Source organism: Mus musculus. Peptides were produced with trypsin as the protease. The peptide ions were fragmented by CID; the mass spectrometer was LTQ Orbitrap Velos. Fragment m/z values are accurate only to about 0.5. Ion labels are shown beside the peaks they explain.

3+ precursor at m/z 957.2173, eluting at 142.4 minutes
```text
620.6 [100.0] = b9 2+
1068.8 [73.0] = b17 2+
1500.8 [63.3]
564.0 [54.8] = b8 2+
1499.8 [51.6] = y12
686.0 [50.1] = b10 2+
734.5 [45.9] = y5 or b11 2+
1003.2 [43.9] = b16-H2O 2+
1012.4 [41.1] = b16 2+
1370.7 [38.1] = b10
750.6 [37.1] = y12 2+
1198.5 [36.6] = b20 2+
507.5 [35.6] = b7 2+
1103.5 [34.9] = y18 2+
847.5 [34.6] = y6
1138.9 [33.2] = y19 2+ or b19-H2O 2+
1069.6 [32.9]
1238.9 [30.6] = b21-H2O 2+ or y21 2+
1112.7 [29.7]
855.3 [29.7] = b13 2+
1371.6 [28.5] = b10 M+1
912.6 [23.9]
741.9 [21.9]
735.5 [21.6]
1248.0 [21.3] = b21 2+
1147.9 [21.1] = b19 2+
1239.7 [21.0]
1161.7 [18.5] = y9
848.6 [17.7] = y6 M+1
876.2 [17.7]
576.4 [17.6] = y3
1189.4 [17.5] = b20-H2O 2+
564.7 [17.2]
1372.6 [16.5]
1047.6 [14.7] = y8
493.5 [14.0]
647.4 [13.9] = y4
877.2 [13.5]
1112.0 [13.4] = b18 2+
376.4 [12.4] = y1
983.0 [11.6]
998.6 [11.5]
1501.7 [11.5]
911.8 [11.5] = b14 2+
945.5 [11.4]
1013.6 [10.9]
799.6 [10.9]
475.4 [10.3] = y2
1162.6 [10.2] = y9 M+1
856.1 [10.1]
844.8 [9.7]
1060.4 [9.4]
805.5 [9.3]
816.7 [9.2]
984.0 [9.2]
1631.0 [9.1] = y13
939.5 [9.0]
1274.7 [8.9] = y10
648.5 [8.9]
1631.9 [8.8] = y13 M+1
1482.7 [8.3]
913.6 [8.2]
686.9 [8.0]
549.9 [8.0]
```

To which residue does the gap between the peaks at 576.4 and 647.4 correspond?
The observed gap, 71.0, agrees with the residue mass of alanine (A), 71.0.

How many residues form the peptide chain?
Residues: 22.

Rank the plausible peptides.
(tmt)-YLSAPDHLLMPQLNSLLSATVK(tmt) 0.99

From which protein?
Conserved oligomeric Golgi complex subunit 6 (Cog6, Q8R3I3), residues 588 to 609.

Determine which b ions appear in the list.
b7, b8, b9, b10, b13, b14, b16, b17, b18, b19, b20 and b21.

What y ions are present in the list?
y1, y2, y3, y4, y6, y8, y9, y10, y12, y13 and y18.